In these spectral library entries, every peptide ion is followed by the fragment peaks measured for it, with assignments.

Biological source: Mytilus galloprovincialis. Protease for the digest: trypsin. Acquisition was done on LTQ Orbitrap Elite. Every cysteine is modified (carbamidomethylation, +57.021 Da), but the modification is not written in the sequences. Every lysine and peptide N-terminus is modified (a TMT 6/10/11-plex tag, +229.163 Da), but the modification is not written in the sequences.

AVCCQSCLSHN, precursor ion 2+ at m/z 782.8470
100.2857 , 3.9
105.1306 , 3.9
108.6556 , 3.6
110.0709 , 100.0 [imm(H)]
112.4548 , 5.4
112.7128 , 4.0
115.2519 , 3.7
116.0159 , 4.0
120.8077 , 3.8
133.0426 , 19.5 [imm(C(cam))]
137.3495 , 3.8
149.1310 , 4.3
149.8395 , 4.2
150.0954 , 5.5
156.0759 , 12.5
168.5241 , 4.5
175.4032 , 4.4
197.1021 , 7.2 [int(SH-CO)]
207.0867 , 7.2 [int(SH-H2O)]
208.0711 , 7.5
225.0970 , 34.5 [int(SH)]
229.0002 , 4.3
230.1688 , 14.6 [whole tag]
244.5104 , 5.6
246.1256 , 4.0
248.0683 , 5.1 [int(SC)]
251.2460 , 11.0
252.1078 , 10.0 [y2-H2O]
252.3747 , 4.2
253.0924 , 7.4 [y2-NH3]
253.2403 , 10.0
255.2608 , 17.0
257.2537 , 23.4
259.2739 , 30.3
260.8327 , 4.8
264.0488 , 4.4
270.1188 , 44.9 [y2]
273.2118 , 11.1 [a1]
294.2344 , 4.9
301.2067 , 33.6 [b1]
345.8609 , 5.7
353.7681 , 4.6
357.1509 , 18.9 [y3]
371.2742 , 6.5
400.2742 , 27.0 [b2]
412.4123 , 4.8
423.7572 , 4.8
444.2941 , 19.7
449.1276 , 5.5 [int(CCQ)]
459.2994 , 5.7
462.0251 , 5.7
475.8788 , 5.7
532.3077 , 5.7 [a3]
536.1567 , 5.9 [int(CCQS)]
545.9176 , 5.3
550.3920 , 5.4
552.4434 , 5.5
560.3048 , 52.4 [b3]
576.9028 , 5.6
597.4214 , 5.7
629.3254 , 10.4
692.3378 , 12.2 [a4]
720.3363 , 32.0 [b4]
721.2213 , 6.6
737.3585 , 15.7
739.1744 , 6.3
743.7701 , 6.9
763.3491 , 6.6
799.3420 , 6.3
820.3962 , 18.4 [a5]
829.4190 , 7.9
848.3959 , 35.7 [b5]
885.2149 , 6.6
888.6959 , 6.8
907.4292 , 9.4 [a6]
917.4122 , 19.1 [b6-H2O]
935.4259 , 50.1 [b6]
1004.4388 , 19.8
1008.5187 , 7.7
1067.4603 , 63.4 [a7]
1091.5028 , 7.9
1095.4548 , 51.7 [b7]
1097.5276 , 7.1
1180.5288 , 15.3
1208.5369 , 15.5 [b8]
1221.6533 , 8.1
1246.0515 , 8.4
1259.2209 , 7.8
1289.4214 , 8.2
1295.5662 , 8.6 [b9]
1302.3723 , 8.4
1414.8059 , 9.1
1425.1338 , 9.9
1455.4220 , 9.2
1464.3884 , 8.9
Assignment confidence: 0.99

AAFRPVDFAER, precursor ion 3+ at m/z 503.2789
101.3604 , 5.0
102.0548 , 11.2 [imm(E)]
104.3760 , 4.2
110.0712 , 12.3
112.0867 , 12.0 [imm(R-NH3)]
114.8417 , 4.0
115.3955 , 3.7
116.0705 , 8.6
116.0900 , 7.6
120.0807 , 59.6 [imm(F)]
124.9591 , 4.2
131.7776 , 4.7
138.2987 , 4.1
149.1536 , 4.1
157.1085 , 6.8 [y1-H2O]
158.0925 , 13.2 [y1-NH3]
160.6020 , 3.9
165.9880 , 4.3
169.1330 , 15.7
175.1186 , 59.6 [y1]
178.8326 , 4.5
201.0867 , 6.5 [int(AE)]
206.9804 , 4.8
215.1214 , 4.8
219.1126 , 9.2 [int(AF)]
221.0839 , 5.2
229.1648 , 21.9
230.1575 , 3.9
230.1700 , 23.8 [whole tag]
235.1068 , 6.4
236.8208 , 4.4
253.2411 , 49.7
255.2603 , 55.1
259.2736 , 100.0
266.5257 , 4.6
269.1239 , 8.8
275.8729 , 4.8
285.0745 , 5.8
287.1508 , 8.9
288.2031 , 14.0
301.2068 , 10.0 [b1]
304.1624 , 8.8 [y2]
312.1552 , 8.2 [int(PVD)]
344.2498 , 8.6 [a2]
354.6867 , 5.1
358.1719 , 7.5 [y3-NH3]
372.2434 , 48.8 [b2]
375.1985 , 4.9 [y3]
402.7106 , 5.3
407.6698 , 5.0
407.9407 , 5.1
419.7993 , 5.4
454.0381 , 6.2
491.3180 , 7.1 [a3]
497.2683 , 5.7
499.3131 , 5.1
499.3442 , 5.0
518.2836 , 10.3
518.3248 , 5.9
519.3110 , 15.2 [b3]
522.2665 , 62.7 [y4]
536.3385 , 7.2
539.7185 , 7.6
572.2826 , 6.1
600.3940 , 6.0
603.2415 , 5.9
620.2664 , 5.9 [y5-NH3]
623.4504 , 6.7
624.5100 , 6.4
637.2925 , 33.1 [y5]
643.7916 , 7.7
654.3995 , 15.1
658.3865 , 44.4 [b4-NH3]
668.3683 , 6.2
696.0737 , 6.6
736.3630 , 23.1 [y6]
757.4517 , 7.6
784.4736 , 14.1
816.3904 , 10.1 [y7-NH3]
829.4348 , 22.3
830.1692 , 7.1
833.4138 , 87.6 [y7]
972.4919 , 14.6 [y8-NH3]
1019.5441 , 9.0
1032.9771 , 8.0
1047.5331 , 8.0
1119.5646 , 10.2 [y9-NH3]
1150.6921 , 7.5
1243.4320 , 10.5
1299.6272 , 8.1
1325.9402 , 10.6
1348.8738 , 8.5
1362.4761 , 8.6
1382.4238 , 8.7
1474.9270 , 9.3
Assignment confidence: 0.99

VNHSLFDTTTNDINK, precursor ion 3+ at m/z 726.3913
108.4924 , 2.8
110.0711 , 39.9 [imm(H)]
114.6466 , 3.1
120.0807 , 18.5 [imm(F)]
122.4129 , 3.0
132.1411 , 3.4
132.1834 , 2.7
136.0756 , 10.7
136.8361 , 2.9
139.1697 , 2.8
173.1284 , 6.9 [int(SL-CO)]
175.1077 , 4.7 [int(TT-CO)]
176.1599 , 5.1
176.5096 , 2.8
184.4759 , 3.1
185.0921 , 9.1 [int(TT-H2O)]
188.1590 , 2.8
192.3125 , 3.0
201.1234 , 4.5 [int(SL)]
201.5165 , 3.8
202.8923 , 3.6
203.1019 , 3.5 [int(TT)]
216.0979 , 4.6 [int(TN)]
228.1346 , 3.4 [int(IN)]
230.1701 , 80.3 [whole tag]
236.5098 , 2.9
251.2476 , 67.4
252.1093 , 3.3 [int(NH)]
255.2610 , 77.7
259.2366 , 3.0
259.2743 , 87.9
261.2682 , 100.0
263.1025 , 5.4 [int(FD)]
270.7293 , 2.9
307.5915 , 3.0
313.2441 , 3.4
325.1842 , 6.2 [b4-H2O^2+]
329.2386 , 6.9 [b1]
330.2711 , 3.7
331.1257 , 5.4 [int(TND)]
334.1895 , 5.2 [b4^2+]
343.2528 , 4.1
376.2756 , 40.3 [y1]
390.7309 , 4.2 [b5^2+]
392.4358 , 2.9
393.6978 , 4.1
415.2860 , 8.2 [a2]
428.8989 , 3.9
430.1925 , 4.0
430.2484 , 7.4
443.2811 , 59.2 [b2]
473.2927 , 9.9 [y2-NH3]
485.7083 , 3.9
490.3185 , 90.2 [y2]
501.2873 , 4.0
521.7834 , 4.5 [b7^2+]
530.7869 , 4.7
543.3319 , 4.7
552.3444 , 23.1 [a3]
580.3391 , 57.1 [b3]
603.4023 , 54.8 [y3]
606.1893 , 3.7
610.3749 , 3.6
627.3297 , 4.9
639.3775 , 12.1 [a4]
649.3624 , 8.9 [b4-H2O]
651.4146 , 3.7
667.3719 , 64.6 [b4]
718.4296 , 39.2 [y4]
752.4590 , 10.7 [a5]
777.6566 , 4.8
780.4578 , 26.2 [b5]
797.4023 , 4.4
815.4443 , 9.7 [y5-NH3]
832.4713 , 38.6 [y5]
843.4379 , 9.6
889.6023 , 6.3
900.5361 , 6.0
909.5209 , 11.3 [b6-H2O]
916.4879 , 10.3 [y6-NH3]
927.5247 , 14.8 [b6]
933.5197 , 26.7 [y6]
1027.8121 , 4.7
1029.7778 , 5.8
1034.5647 , 14.1 [y7]
1042.5483 , 37.7 [b7]
1125.5825 , 9.0 [b8-H2O]
1143.5957 , 7.7 [b8]
1233.6118 , 8.2 [y9-NH3]
1250.6465 , 6.6 [y9]
1294.7095 , 5.0
1345.2786 , 5.3
1451.1272 , 5.5
1451.5735 , 5.4
1452.0068 , 5.5
1467.0022 , 5.6
1576.1978 , 6.8
1615.2988 , 6.0
1851.1974 , 7.9
1856.1073 , 7.0
Assignment confidence: 0.99

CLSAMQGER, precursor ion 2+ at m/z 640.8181
101.0707 , 1.6 [imm(Q)]
101.0886 , 1.4
102.0548 , 2.0 [imm(E)]
102.1572 , 1.5
104.0528 , 4.8 [imm(M)]
110.0712 , 3.4
115.0864 , 2.3
115.2715 , 1.4
116.0705 , 4.4
120.5350 , 1.9
136.2549 , 1.6
137.7651 , 1.6
140.5933 , 1.8
141.4424 , 1.5
142.2461 , 1.5
145.5201 , 1.4
148.4214 , 1.4
158.0920 , 7.3 [y1-NH3]
159.0756 , 1.7
162.8085 , 1.6
168.0049 , 1.5
174.3923 , 1.6
175.1184 , 15.6 [y1]
182.5306 , 1.7
187.0705 , 1.6
188.1593 , 2.9
189.1179 , 1.5
193.1458 , 1.5
194.2673 , 1.5
219.5167 , 1.9
224.0083 , 1.7
230.1696 , 15.2 [whole tag]
231.0800 , 1.6
237.8502 , 1.7
253.2412 , 33.2
254.1497 , 3.4
257.2544 , 35.1
259.2735 , 44.7
260.1075 , 1.9
263.0968 , 1.8
273.0037 , 1.9
282.1556 , 1.8
290.4662 , 1.6
323.5809 , 1.7
326.1450 , 2.3
344.1565 , 4.1 [y3-NH3]
353.6743 , 1.8
361.1827 , 2.1 [y3]
362.2055 , 5.9 [a1]
382.2817 , 1.8
384.1483 , 2.8
390.2001 , 7.3 [b1]
396.9304 , 2.3
417.2670 , 2.0
419.9715 , 2.2
461.5155 , 2.1
475.2903 , 4.0 [a2]
503.2849 , 7.0 [b2]
536.0714 , 2.2
590.3166 , 12.7 [b3]
622.0677 , 2.3
633.3566 , 2.4 [a4]
633.5145 , 2.6
643.3429 , 5.1 [b4-H2O]
660.3481 , 2.6
661.3531 , 24.7 [b4]
717.0706 , 2.3
722.5994 , 2.3
725.1561 , 2.3
764.3943 , 4.8 [a5]
778.3499 , 11.5 [y7]
792.3936 , 14.3 [b5]
822.3640 , 2.8
869.5040 , 3.0
880.9591 , 2.8
882.2806 , 2.5
891.4318 , 17.1 [y8]
895.5031 , 2.8
895.5831 , 2.5
920.4480 , 5.8 [b6]
926.0841 , 3.0
943.4984 , 3.4
985.6826 , 3.8
987.1949 , 3.0
1032.4810 , 4.7
1051.4634 , 9.3
1077.3038 , 3.0
1078.4883 , 2.9
1090.2361 , 2.9
1105.4766 , 13.1
1122.5005 , 21.2
1123.5011 , 100.0
1125.5044 , 7.7
1126.5076 , 19.6
1170.8945 , 3.1
1187.6791 , 3.5
Assignment confidence: 0.99